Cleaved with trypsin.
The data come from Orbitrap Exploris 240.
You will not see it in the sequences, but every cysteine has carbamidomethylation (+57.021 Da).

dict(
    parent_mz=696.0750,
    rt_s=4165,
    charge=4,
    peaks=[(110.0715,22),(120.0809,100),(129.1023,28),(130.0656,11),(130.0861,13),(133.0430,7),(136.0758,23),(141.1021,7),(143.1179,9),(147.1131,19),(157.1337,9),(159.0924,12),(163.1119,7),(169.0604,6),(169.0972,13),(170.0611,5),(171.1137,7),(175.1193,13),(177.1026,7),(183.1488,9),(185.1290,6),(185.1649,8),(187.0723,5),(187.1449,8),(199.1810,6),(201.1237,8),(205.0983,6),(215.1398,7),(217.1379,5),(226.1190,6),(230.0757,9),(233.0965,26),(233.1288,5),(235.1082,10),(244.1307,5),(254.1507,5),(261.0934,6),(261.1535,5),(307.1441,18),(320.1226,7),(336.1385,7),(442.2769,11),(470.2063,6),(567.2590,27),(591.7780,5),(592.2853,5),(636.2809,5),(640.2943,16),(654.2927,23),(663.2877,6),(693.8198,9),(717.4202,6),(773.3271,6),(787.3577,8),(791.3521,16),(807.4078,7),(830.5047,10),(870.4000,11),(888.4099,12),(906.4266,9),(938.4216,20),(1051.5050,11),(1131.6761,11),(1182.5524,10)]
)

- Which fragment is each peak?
  y1 147.1131
y2 307.1441
y3 470.2063
y4 567.2590
y5 654.2927
y6 791.3521
y7 938.4216
y8 1051.5050
y9 1182.5524
y9++ 591.7780
y11++ 693.8198
b2 187.0723
b8 906.4266
y1-H2O 129.1023
y1-NH3 130.0861
y5-H2O 636.2809
b2-H2O 169.0604
b6-H2O 640.2943
b7-H2O 787.3577
b8-H2O 888.4099
GI-CO internal 143.1179
GI internal 171.1137
FG-CO internal 177.1026
TL-CO internal 187.1449
FG internal 205.0983
TL internal 215.1398
ND internal 230.0757
DK internal 244.1307
DFG internal 320.1226
GFM internal 336.1385
imm H 110.0715
imm F 120.0809
imm C(cam) 133.0430
imm Y 136.0758
y9++ iso1 592.2853

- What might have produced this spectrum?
  EGIDKDFTLNDFGFMIFHSPYCK [0.99]

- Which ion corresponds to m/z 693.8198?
  m/z 693.8198 is y11++: the last 11 residues (GFMIFHSPYCK), charge 2+.